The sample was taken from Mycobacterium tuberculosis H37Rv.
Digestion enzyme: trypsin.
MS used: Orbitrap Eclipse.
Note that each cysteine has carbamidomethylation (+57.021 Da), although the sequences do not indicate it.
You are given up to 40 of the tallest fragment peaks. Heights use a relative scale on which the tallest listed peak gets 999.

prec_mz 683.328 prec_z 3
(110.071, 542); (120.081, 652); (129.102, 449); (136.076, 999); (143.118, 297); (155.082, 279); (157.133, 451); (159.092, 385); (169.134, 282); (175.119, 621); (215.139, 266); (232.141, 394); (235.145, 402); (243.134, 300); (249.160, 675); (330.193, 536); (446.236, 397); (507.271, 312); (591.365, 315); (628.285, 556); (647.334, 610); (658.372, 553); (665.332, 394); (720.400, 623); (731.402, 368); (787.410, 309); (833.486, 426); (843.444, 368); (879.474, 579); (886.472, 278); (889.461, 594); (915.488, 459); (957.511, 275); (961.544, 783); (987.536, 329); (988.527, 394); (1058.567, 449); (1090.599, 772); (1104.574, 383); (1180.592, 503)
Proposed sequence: QADEVM(+15.99)SDSLLHLFNAGGK (60%)
Neutral mass: 2046.962 Da
Labelled peaks: {"imm F": 120.081, "imm H": 110.071, "y1-H2O": 129.102, "y5": 446.236, "y8": 843.444}